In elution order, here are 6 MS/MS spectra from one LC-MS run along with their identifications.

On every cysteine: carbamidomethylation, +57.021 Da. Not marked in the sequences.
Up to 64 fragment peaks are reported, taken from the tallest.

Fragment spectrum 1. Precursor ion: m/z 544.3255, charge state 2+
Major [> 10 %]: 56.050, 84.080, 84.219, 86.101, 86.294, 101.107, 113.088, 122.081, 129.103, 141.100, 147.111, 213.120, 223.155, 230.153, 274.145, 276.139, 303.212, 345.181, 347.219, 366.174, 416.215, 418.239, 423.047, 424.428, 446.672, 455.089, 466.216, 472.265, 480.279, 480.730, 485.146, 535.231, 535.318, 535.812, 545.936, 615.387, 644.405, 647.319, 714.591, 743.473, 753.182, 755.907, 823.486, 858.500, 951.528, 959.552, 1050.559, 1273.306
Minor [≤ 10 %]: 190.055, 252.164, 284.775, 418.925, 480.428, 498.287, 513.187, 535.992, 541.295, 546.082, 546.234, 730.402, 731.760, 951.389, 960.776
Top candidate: KTDVIIDRK (almost certain)
Annotation: 84.08 imm. K-NH3 | 101.11 a1 | 129.10 y1-H2O | 147.11 y1 | 213.12 b2-NH3 | 230.15 b2 | 303.21 y2 | 345.18 b3 | 418.24 y3 | 480.28 y8++ | 535.32 precursor-H2O++ | 535.81 precursor-NH3++ | 644.41 y5 | 743.47 y6 | 858.50 y7 | 959.55 y8

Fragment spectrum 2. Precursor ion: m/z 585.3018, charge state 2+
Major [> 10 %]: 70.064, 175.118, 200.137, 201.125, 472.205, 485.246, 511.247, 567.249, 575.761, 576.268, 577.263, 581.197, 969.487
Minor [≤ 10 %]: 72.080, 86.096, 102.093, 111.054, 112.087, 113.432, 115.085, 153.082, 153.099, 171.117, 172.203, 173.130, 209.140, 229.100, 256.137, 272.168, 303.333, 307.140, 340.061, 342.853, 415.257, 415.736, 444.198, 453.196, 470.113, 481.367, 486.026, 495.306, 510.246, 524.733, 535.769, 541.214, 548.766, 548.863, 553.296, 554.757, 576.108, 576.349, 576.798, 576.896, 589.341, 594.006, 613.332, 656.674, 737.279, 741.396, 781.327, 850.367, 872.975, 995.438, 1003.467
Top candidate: VTPMQQVNPR (highly likely)
Annotation: 70.06 imm. P | 72.08 imm. V | 112.09 imm. R-NH3 | 173.13 a2 | 175.12 y1 | 201.13 b2 | 272.17 y2 | 485.25 y8++ | 535.77 y9++ | 576.80 precursor-NH3++ | 613.33 y5 | 741.40 y6 | 969.49 y8

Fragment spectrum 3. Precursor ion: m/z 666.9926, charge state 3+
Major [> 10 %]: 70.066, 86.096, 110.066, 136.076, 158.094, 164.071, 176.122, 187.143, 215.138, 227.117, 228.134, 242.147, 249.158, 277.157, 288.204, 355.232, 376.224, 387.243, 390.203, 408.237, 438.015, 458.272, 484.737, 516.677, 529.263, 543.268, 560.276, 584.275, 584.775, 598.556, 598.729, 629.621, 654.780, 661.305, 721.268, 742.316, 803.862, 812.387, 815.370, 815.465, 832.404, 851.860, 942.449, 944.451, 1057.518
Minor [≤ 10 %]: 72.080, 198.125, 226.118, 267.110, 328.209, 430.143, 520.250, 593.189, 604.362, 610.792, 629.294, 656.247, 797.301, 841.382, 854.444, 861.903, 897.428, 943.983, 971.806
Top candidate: LYVHEHYPQGNCNVLR (highly likely)
Annotation: 70.07 imm. P | 72.08 imm. V | 86.10 imm. L/I | 136.08 imm. Y | 158.09 y1-NH3 | 198.13 internal PQ-CO | 226.12 internal PQ | 249.16 a2 | 267.11 internal HE | 277.16 b2 | 288.20 y2 | 376.22 b3 | 390.20 b6++ | 520.25 b8++ | 529.26 y9++ | 584.28 b9++ | 584.78 b9++ iso1 | 610.79 y10++ | 629.29 y15+++ | 661.31 precursor-NH3+++ | 803.86 y13-NH3++ | 812.39 y13++ | 815.37 y7-NH3 | 832.40 y7 | 861.90 y14++ | 942.45 b7 | 1057.52 y9

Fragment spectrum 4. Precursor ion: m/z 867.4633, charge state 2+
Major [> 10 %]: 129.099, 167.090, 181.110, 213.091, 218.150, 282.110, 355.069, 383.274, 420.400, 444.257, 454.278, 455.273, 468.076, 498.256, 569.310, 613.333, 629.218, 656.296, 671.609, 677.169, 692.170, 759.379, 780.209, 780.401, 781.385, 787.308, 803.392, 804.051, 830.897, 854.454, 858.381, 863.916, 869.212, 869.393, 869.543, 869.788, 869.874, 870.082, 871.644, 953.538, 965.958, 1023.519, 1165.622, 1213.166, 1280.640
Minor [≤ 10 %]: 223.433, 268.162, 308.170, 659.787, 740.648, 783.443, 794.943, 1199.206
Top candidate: LLRDDVAAVPDDVHAK (highly likely)
Annotation: 218.15 y2 | 308.17 internal VHA | 383.27 b3 | 454.28 y4 | 569.31 y5 | 613.33 b5 | 781.39 y7 | 783.44 b7 | 953.54 b9 | 1165.62 b11 | 1280.64 b12

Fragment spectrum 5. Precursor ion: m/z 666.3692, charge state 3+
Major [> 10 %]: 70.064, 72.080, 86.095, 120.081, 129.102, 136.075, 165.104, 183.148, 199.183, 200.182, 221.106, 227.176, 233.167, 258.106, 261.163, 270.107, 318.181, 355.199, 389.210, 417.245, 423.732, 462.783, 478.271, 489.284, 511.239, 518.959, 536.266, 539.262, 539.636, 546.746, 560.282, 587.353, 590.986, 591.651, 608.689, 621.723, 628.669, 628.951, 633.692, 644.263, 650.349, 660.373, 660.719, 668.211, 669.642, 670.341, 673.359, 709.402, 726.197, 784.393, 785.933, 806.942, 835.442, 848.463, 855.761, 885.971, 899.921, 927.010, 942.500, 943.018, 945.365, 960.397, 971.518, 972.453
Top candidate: ILGSGIHSSSVLHGMVFKK (highly likely)
Annotation: 72.08 imm. V | 86.10 imm. L/I | 120.08 imm. F | 129.10 y1-H2O | 199.18 a2 | 227.18 b2 | 318.18 y5-NH3++ | 355.20 y6++ | 423.73 y7++ | 628.67 y18+++ | 660.37 y12++ | 673.36 b14++ | 709.40 y6 | 848.46 y16-H2O++ | 885.97 y17++ | 942.50 y18++

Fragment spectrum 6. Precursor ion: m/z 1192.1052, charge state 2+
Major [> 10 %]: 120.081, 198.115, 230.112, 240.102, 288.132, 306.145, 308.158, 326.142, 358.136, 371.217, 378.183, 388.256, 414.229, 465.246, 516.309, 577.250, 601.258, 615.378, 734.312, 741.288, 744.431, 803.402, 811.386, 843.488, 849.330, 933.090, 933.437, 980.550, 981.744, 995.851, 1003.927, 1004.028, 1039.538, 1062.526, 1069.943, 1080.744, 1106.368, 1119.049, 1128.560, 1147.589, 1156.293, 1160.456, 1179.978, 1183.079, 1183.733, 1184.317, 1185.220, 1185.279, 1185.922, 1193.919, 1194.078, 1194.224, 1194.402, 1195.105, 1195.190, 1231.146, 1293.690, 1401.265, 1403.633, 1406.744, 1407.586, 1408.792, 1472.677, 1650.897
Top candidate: ASFAPMEDKLNQAHVEVQQLK (almost certain)
Annotation: 120.08 imm. F | 288.13 b3-H2O | 306.15 b3 | 388.26 y3 | 465.25 internal HVEV | 516.31 y4 | 615.38 y5 | 734.31 b7 | 744.43 y6 | 811.39 b15-H2O++ | 843.49 y7 | 849.33 b8 | 980.55 y8 | 1004.03 y17++ | 1039.54 y18++ | 1062.53 b19++ | 1119.05 b20++ | 1147.59 y20-H2O++ | 1183.08 precursor-H2O++ | 1293.69 y11

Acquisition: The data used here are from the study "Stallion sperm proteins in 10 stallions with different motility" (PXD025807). The sample analysed here came from Equus caballus. Experimental condition: material: spermatozoa; method: reversed-phase UHPLC, positive ESI, Q-TOF, auto MS/MS, label-free. The digest was prepared with trypsin. The peptide ions were fragmented by CID.